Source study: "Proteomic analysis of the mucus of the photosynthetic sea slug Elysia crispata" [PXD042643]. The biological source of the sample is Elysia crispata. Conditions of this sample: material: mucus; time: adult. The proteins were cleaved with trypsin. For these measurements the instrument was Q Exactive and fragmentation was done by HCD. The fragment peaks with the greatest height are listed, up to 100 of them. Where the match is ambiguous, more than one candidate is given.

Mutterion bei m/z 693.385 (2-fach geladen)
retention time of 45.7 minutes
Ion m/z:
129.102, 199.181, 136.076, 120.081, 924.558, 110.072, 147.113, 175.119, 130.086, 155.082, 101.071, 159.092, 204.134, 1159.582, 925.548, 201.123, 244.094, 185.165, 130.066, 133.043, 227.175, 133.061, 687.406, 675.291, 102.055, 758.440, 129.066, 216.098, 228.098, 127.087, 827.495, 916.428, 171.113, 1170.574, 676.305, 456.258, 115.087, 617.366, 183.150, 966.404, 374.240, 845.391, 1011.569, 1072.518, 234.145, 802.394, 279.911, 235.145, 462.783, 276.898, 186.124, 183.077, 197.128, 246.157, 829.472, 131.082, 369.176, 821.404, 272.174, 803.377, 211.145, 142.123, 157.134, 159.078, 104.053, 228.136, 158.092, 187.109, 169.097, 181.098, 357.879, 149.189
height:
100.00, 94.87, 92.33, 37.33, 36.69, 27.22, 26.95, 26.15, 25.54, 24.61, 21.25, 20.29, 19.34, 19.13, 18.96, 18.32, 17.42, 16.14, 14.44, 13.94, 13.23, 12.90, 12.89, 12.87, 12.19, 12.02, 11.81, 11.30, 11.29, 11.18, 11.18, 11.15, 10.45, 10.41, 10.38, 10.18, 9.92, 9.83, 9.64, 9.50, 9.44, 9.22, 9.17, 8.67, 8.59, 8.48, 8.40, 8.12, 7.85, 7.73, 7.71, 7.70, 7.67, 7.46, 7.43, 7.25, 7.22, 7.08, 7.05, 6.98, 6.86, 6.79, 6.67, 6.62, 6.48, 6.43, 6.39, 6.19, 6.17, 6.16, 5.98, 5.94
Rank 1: LIGGSEAAAIEAVGK
Estimated confidence: secure, 99%
Chemical formula: C60H104N16O21
Calculated mass: 1384.7562 Da
Share of listed intensity explained: 31%
Bond coverage: 7 of 14
Source protein: Band 7 domain-containing protein (RRG08_007724, A0AAE0YJH9)
Protein's organism: Elysia crispata
Fragment assignments: 102.055 [E immonium], 129.102 [y1-H2O], 130.086 [y1-NH3], 147.113 [y1], 186.124 [y2-H2O], 187.109 [y2-NH3], 199.181 [a2], 204.134 [y2], 227.175 [b2], 228.136 [internal-IGG], 374.240 [y4], 687.406 [y7], 758.440 [y8], 829.472 [y9]